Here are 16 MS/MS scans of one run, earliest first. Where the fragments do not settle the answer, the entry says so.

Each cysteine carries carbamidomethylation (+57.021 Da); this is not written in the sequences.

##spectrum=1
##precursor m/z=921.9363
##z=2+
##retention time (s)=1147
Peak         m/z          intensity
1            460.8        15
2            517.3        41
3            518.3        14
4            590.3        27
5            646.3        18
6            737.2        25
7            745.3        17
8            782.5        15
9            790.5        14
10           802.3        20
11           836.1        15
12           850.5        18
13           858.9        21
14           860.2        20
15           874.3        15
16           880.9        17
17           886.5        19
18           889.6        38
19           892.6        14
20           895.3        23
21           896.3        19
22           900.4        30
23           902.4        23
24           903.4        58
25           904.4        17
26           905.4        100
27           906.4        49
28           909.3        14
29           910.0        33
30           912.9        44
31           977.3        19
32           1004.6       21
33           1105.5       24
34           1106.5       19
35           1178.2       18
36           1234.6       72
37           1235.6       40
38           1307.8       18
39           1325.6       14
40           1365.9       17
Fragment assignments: 517.3 -> y4; 646.3 -> y5; 745.3 -> y6; 905.4 -> y7; 1004.6 -> y8; 1105.5 -> y9; 1234.6 -> y10; 782.5 -> y13^2+; 737.2 -> b6; 1325.6 -> b11; 590.3 -> b5-H2O; 518.3 -> y4 M+1; 906.4 -> y7 M+1; 1106.5 -> y9 M+1; 1235.6 -> y10 M+1
Proposed peptides: {"FMETVETVCVEGWVR at M+1": "firm, 99%"}
Theoretical neutral mass: 1840.8488 Da
Intensity explained: 47%

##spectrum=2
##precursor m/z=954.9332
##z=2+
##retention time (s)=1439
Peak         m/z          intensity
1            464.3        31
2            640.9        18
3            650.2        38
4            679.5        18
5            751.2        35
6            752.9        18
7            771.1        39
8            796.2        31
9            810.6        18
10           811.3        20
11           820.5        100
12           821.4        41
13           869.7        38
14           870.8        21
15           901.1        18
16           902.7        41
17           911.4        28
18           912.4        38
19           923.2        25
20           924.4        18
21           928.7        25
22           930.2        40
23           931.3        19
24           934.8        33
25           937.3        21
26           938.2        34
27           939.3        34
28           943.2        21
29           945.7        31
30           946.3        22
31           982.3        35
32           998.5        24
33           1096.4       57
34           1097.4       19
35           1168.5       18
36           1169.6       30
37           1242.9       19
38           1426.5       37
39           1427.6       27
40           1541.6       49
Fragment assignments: 464.3 -> y4; 650.2 -> y6; 751.2 -> y7; 911.4 -> y8; 982.3 -> y9; 1168.5 -> y11; 1426.5 -> y14; 771.1 -> y15^2+; 820.5 -> y16^2+; 869.7 -> y17^2+; 998.5 -> b11; 811.3 -> y16-H2O^2+; 945.7 -> precursor-H2O^2+
Proposed peptides: {"AVVVNSGNAN(deam)ACTGETGMR": "fair, 70%", "AVVVNSGN(deam)ANACTGETGMR": "speculative, 15%"}
These differ only in where the modification sits.

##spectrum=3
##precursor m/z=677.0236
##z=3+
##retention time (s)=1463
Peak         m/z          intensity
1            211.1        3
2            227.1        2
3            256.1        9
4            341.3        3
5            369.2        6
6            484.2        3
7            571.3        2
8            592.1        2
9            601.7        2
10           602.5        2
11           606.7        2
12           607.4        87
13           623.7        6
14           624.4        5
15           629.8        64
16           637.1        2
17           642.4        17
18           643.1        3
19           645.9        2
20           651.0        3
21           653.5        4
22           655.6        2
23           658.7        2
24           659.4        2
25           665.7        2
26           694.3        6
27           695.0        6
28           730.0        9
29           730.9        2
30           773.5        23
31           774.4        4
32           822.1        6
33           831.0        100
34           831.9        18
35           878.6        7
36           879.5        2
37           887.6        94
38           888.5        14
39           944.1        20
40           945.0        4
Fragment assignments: 694.3 -> y14^2+; 730.0 -> y15^2+; 773.5 -> y16^2+; 831.0 -> y17^2+; 887.6 -> y18^2+; 944.1 -> y19^2+; 629.8 -> y19^3+; 256.1 -> b3; 369.2 -> b4; 484.2 -> b5; 571.3 -> b6; 642.4 -> b7; 341.3 -> a4
Proposed peptides: {"AAILN(deam)SANAAAANTTAKPETK": "firm, 98%"}
Theoretical neutral mass: 2028.0487 Da
Precursor mass error: +0.1 ppm
Intensity explained: 65%

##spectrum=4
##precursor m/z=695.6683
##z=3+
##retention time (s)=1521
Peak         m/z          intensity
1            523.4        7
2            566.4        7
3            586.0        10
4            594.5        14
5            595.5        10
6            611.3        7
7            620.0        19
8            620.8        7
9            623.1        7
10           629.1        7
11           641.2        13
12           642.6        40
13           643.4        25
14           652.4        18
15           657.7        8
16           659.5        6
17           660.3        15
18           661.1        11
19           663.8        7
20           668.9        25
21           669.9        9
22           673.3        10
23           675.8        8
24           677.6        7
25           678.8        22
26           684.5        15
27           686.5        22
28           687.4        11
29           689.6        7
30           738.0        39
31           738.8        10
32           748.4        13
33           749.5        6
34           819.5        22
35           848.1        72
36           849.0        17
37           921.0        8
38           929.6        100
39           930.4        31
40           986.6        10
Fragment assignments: 673.3 -> y6; 566.4 -> y10^2+; 652.4 -> y12^2+; 738.0 -> y14^2+; 819.5 -> y15^2+; 848.1 -> y16^2+; 929.6 -> y17^2+; 986.6 -> y18^2+; 611.3 -> b5
Proposed peptides: {"LNYGYGNN(deam)GKDTNEGVQIK": "fair, 80%", "LNYGYGNNGKDTN(deam)EGVQIK": "speculative, 10%"}
These differ only in where the modification sits.

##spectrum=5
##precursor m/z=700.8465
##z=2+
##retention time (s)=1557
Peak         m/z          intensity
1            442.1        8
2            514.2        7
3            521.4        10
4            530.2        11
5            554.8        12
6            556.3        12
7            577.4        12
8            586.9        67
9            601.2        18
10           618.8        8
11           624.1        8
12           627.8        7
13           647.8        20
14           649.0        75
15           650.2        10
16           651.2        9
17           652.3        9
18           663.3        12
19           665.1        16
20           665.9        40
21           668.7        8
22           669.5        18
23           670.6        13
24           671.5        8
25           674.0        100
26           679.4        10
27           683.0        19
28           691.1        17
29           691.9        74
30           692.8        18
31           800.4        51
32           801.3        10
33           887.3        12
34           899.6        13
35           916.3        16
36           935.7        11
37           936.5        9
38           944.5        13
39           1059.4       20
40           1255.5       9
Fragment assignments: 442.1 -> y4; 556.3 -> y5; 800.4 -> y7; 887.3 -> y8; 944.5 -> y9; 1059.4 -> y10; 530.2 -> y10^2+; 586.9 -> y11^2+; 514.2 -> b5; 601.2 -> b6; 691.9 -> precursor-H2O^2+; 801.3 -> y7 M+1
Proposed peptides: {"LDIN(deam)GSPM(ox)NPVAR": "firm, 99%"}
Theoretical neutral mass: 1399.6766 Da
Precursor mass error: +1.3 ppm
Intensity explained: 37%

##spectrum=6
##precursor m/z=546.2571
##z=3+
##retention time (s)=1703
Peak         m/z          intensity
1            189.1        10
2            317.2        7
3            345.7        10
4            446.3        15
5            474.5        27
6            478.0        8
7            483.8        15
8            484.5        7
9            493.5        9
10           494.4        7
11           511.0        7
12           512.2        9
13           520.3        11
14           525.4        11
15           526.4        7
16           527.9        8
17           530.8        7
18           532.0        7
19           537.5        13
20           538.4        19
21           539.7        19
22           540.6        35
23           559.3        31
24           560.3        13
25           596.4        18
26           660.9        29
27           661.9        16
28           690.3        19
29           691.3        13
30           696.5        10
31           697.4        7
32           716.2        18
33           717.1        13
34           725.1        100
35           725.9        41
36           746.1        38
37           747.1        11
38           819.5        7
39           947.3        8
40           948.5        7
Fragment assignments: 317.2 -> y3; 446.3 -> y4; 559.3 -> y5; 690.3 -> y6; 819.5 -> y7; 725.1 -> y12^2+; 483.8 -> y12^3+; 189.1 -> b2; 947.3 -> b8; 474.5 -> b8^2+; 539.7 -> b9^2+; 596.4 -> b10^2+; 696.5 -> b12^2+; 746.1 -> b13^2+; 540.6 -> precursor-H2O^3+; 560.3 -> y5 M+1
Proposed peptides: {"GMQ(deam)DKQEEMLEAVK": "fair, 70%", "GMQDKQ(deam)EEMLEAVK": "speculative, 25%"}
These differ only in where the modification sits.

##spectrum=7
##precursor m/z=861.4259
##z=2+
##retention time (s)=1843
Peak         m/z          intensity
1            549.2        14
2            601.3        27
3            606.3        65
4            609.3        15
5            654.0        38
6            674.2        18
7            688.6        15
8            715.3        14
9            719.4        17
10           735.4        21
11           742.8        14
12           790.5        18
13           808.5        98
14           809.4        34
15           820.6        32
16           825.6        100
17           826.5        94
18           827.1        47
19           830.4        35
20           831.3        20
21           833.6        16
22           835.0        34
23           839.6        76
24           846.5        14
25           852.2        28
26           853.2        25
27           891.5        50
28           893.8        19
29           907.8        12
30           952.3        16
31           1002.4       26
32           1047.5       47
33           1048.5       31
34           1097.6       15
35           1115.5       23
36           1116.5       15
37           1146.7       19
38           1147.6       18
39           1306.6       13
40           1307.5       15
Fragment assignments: 549.2 -> y4; 606.3 -> y5; 719.4 -> y6; 790.5 -> y7; 891.5 -> y8; 1047.5 -> y10; 1146.7 -> y11; 825.6 -> y15^2+; 674.2 -> b6; 830.4 -> b8; 1002.4 -> b10; 1115.5 -> b11; 852.2 -> precursor-H2O^2+; 831.3 -> b8 M+1; 1048.5 -> y10 M+1; 1116.5 -> b11 M+1
Proposed peptides: {"ACDEVVGVTALGLM(ox)NR at M+1": "firm, 99%"}
Theoretical neutral mass: 1719.8284 Da
Intensity explained: 42%

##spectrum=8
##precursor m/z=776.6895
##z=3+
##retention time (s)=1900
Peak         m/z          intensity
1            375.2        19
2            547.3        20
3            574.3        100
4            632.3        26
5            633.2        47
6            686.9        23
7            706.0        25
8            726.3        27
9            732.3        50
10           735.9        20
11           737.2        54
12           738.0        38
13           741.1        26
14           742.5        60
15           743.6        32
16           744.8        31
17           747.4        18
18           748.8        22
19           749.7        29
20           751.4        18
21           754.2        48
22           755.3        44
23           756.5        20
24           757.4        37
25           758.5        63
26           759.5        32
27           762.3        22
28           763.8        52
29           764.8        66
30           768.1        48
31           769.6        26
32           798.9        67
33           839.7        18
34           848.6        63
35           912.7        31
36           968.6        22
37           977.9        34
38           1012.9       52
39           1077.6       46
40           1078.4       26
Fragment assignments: 375.2 -> y3; 633.2 -> y5; 732.3 -> y6; 706.0 -> b12^2+; 798.9 -> b13^2+; 848.6 -> b14^2+; 912.7 -> b15^2+; 977.9 -> b16^2+; 1012.9 -> b17^2+; 1077.6 -> b18^2+; 839.7 -> b14-H2O^2+; 968.6 -> b16-H2O^2+; 632.3 -> y10^2+ or b11-H2O^2+
Proposed peptides: {"RVVFN(deam)GNNYSEEWVEEAER": "tentative, 55%", "RVVFNGNN(deam)YSEEWVEEAER": "speculative, 15%", "RVVFNGN(deam)NYSEEWVEEAER": "speculative, 10%"}
These differ only in where the modification sits.

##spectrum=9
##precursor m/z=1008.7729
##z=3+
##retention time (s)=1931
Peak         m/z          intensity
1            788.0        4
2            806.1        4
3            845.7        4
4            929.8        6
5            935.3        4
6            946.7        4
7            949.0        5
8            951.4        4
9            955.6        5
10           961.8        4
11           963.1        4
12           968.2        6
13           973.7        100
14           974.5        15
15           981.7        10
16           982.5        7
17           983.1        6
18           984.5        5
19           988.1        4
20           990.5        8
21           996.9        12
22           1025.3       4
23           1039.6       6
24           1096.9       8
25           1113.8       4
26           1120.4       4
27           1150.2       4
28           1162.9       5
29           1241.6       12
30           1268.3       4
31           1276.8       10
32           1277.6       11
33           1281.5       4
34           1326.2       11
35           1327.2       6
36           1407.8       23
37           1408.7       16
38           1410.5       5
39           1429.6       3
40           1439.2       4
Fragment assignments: 788.0 -> y13^2+; 946.7 -> y16^2+; 1039.6 -> y17^2+; 1276.8 -> y22^2+; 1326.2 -> y23^2+; 1407.8 -> y24^2+
Proposed peptides: {"AHYVACEGGWSDDFFNQAGLEDYKDK at M+2": "good, 85%"}
Theoretical neutral mass: 3021.2876 Da
Intensity explained: 16%

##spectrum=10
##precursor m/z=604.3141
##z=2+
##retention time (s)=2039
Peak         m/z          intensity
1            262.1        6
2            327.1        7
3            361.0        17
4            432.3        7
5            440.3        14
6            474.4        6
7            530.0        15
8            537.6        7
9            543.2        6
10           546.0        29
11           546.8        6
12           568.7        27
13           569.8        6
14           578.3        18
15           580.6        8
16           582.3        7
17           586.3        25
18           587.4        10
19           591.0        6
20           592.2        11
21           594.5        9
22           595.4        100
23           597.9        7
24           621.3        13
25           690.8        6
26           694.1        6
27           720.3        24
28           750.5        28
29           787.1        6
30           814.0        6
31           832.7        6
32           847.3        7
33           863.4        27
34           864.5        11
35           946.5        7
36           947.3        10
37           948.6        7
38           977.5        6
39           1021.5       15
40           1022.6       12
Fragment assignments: 262.1 -> y2; 474.4 -> y4; 621.3 -> y5; 750.5 -> y6; 863.4 -> y7; 432.3 -> y7^2+; 1021.5 -> y9; 847.3 -> b8; 327.1 -> b4-H2O; 595.4 -> precursor-H2O^2+; 864.5 -> y7 M+1; 1022.6 -> y9 M+1
Proposed peptides: {"N(deam)AGTIEFLVDK": "firm, 99%"}
Theoretical neutral mass: 1206.6132 Da
Precursor mass error: +0.4 ppm
Intensity explained: 43%

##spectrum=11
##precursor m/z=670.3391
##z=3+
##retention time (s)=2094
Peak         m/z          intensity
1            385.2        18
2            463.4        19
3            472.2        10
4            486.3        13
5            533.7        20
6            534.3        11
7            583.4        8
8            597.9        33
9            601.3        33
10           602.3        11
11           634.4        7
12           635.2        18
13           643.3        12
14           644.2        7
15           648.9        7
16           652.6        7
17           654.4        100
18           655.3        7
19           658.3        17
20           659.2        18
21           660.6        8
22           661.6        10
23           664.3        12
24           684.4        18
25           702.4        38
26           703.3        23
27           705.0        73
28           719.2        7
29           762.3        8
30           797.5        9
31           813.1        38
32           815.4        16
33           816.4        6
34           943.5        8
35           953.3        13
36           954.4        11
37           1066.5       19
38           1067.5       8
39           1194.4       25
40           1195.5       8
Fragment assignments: 385.2 -> y3; 486.3 -> y4; 601.3 -> y5; 702.4 -> y6; 815.4 -> y7; 943.5 -> y8; 472.2 -> y8^2+; 719.2 -> b7; 953.3 -> b9; 1066.5 -> b10; 533.7 -> b10^2+; 1194.4 -> b11; 597.9 -> b11^2+; 654.4 -> b12^2+; 705.0 -> b13^2+; 762.3 -> b14^2+; 813.1 -> b15^2+; 583.4 -> y5-H2O; 684.4 -> y6-H2O; 664.3 -> precursor-H2O^3+; 703.3 -> y6 M+1; 816.4 -> y7 M+1; 1067.5 -> b10 M+1; 1195.5 -> b11 M+1
Proposed peptides: {"IN(deam)GMTSNSFIQITDTPLR": "tentative, 55%", "INGMTSN(deam)SFIQITDTPLR": "tentative, 40%"}
These differ only in where the modification sits.

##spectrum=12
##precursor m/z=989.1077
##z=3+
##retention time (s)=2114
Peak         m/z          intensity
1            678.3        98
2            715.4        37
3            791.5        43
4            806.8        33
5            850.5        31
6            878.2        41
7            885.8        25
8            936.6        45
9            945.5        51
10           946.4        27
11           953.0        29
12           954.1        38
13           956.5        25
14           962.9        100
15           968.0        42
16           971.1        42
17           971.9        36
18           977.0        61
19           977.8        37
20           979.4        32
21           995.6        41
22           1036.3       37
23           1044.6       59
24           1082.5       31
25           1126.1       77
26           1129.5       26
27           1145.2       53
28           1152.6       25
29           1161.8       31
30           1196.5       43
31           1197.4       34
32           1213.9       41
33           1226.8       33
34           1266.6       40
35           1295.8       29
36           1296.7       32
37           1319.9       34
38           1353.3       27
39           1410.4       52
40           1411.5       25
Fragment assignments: 678.3 -> y6; 791.5 -> y7; 995.6 -> y9; 1082.5 -> y10; 1196.5 -> y11; 1295.8 -> y12; 806.8 -> y15^2+; 850.5 -> y16^2+; 936.6 -> y18^2+; 1044.6 -> y20^2+; 1126.1 -> y21^2+; 1161.8 -> y22^2+; 715.4 -> b8; 878.2 -> b9; 979.4 -> b10; 1266.6 -> b13; 1353.3 -> b14; 1152.6 -> y22-H2O^2+; 885.8 -> y17^2+ or b18^2+; 1410.4 -> b15 or b28^2+; 1197.4 -> y11 M+1
Proposed peptides: {"GGDVSVEAYTDTASGEMVNSGFLN(deam)GMEVK": "good, 90%"}
Theoretical neutral mass: 2964.3005 Da
Precursor mass error: +0.3 ppm
Intensity explained: 53%

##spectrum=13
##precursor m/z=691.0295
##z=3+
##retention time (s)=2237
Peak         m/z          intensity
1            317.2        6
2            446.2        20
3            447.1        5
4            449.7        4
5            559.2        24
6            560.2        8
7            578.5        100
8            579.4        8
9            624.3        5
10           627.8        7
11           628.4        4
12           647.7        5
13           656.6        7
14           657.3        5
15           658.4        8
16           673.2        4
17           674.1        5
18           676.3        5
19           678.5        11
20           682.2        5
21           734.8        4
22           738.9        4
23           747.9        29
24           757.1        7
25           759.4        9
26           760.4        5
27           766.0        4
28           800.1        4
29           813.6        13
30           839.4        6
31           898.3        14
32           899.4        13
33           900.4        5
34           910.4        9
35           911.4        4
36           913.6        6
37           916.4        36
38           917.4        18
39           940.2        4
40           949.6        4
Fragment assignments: 317.2 -> y3; 446.2 -> y4; 559.2 -> y5; 658.4 -> y6; 759.4 -> y7; 578.5 -> y11^2+; 627.8 -> y12^2+; 678.5 -> y13^2+; 734.8 -> y14^2+; 916.4 -> b8; 813.6 -> b15^2+; 898.3 -> b8-H2O; 747.9 -> b14-H2O^2+; 447.1 -> y4 M+1; 560.2 -> y5 M+1; 760.4 -> y7 M+1; 917.4 -> b8 M+1
Proposed peptides: {"IN(deam)NMEITVPEGITVLEAAR": "tentative, 50%", "INN(deam)MEITVPEGITVLEAAR": "tentative, 45%"}
These differ only in where the modification sits.

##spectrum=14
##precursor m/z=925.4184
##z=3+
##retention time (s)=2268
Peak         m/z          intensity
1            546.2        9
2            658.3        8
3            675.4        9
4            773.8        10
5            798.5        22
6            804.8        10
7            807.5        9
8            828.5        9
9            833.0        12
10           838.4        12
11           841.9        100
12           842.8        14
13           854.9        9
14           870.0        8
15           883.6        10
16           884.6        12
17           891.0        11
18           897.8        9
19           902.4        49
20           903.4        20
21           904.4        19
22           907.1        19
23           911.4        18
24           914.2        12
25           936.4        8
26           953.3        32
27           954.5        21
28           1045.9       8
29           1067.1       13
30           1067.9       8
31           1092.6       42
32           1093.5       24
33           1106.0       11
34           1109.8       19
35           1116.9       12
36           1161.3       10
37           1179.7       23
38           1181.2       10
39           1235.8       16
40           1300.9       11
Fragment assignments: 546.2 -> y4; 675.4 -> y5; 838.4 -> y6; 953.3 -> y7; 798.5 -> y13^2+; 841.9 -> y14^2+; 1092.6 -> b9; 804.8 -> b14^2+; 854.9 -> b15^2+; 1300.9 -> b22^2+; 902.4 -> b16-H2O^2+; 1106.0 -> b19-H2O^2+; 658.3 -> y5-NH3 or a5; 1179.7 -> b10 or b20^2+; 954.5 -> y7 M+1; 1093.5 -> b9 M+1
Proposed peptides: {"YFN(deam)FISYGVSPDSETIDYEELER": "fair, 80%"}

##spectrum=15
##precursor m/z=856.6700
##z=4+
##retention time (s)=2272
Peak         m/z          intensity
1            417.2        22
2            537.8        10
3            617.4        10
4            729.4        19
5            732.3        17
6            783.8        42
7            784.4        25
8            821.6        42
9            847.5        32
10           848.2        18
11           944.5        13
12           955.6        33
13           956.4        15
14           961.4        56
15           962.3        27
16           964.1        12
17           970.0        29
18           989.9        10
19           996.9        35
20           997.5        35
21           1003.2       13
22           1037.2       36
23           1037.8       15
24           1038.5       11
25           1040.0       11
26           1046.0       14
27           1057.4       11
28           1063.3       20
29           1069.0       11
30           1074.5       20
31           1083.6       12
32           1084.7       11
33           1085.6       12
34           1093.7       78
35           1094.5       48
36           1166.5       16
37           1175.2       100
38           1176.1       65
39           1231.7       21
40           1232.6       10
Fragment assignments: 417.2 -> y3; 617.4 -> y5; 732.3 -> y6; 847.5 -> y7; 961.4 -> y8; 1074.5 -> y9; 537.8 -> y9^2+; 1069.0 -> y27^3+; 955.6 -> b17^2+; 1037.2 -> b18^2+; 1093.7 -> b19^2+; 1175.2 -> b20^2+; 1231.7 -> b21^2+; 944.5 -> y8-NH3; 1057.4 -> y9-NH3; 1166.5 -> b20-NH3^2+ or b20-H2O^2+; 962.3 -> y8 M+1
Proposed peptides: {"FAGYDGIIFENQSDRPVYLYINDDTVELR at M+1": "good, 90%"}
Theoretical neutral mass: 3421.6467 Da
Intensity explained: 49%

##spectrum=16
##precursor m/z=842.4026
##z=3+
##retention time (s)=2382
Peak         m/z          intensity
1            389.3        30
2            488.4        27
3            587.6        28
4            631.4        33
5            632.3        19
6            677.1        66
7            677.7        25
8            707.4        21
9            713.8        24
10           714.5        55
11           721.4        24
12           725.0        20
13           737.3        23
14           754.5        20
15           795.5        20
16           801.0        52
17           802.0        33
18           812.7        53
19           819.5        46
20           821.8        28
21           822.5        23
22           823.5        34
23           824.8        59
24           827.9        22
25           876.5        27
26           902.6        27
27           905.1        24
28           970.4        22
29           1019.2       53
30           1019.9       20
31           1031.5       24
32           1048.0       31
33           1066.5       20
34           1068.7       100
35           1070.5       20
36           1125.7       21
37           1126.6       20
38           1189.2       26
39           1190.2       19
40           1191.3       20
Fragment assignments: 389.3 -> y3; 488.4 -> y4; 587.6 -> y5; 902.6 -> y7; 1031.5 -> y8; 905.1 -> b16^2+; 1019.2 -> b18^2+; 1068.7 -> b19^2+
Proposed peptides: {"AQGHNVEIEEVDDGEWEVVIEK at M+1": "good, 85%"}
Theoretical neutral mass: 2523.1765 Da
Intensity explained: 25%

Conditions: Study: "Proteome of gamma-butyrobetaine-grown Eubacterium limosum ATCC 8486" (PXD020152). The sample derives from Eubacterium limosum. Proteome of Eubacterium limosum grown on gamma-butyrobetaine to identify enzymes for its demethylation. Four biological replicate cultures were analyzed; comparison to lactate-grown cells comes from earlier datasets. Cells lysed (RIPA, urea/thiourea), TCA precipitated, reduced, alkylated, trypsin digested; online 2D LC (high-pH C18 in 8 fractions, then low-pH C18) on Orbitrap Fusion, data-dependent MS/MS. The sample: strain: ATCC 8486; genome: CP019962.1; material: cells; treatment: gamma-butyrobetaine as growth substrate; dose: 50 mM; medium: defined anaerobic low salt medium. enzyme=trypsin. For these measurements the instrument was Orbitrap Fusion. The fragment scans are low resolution (about ±0.5 m/z).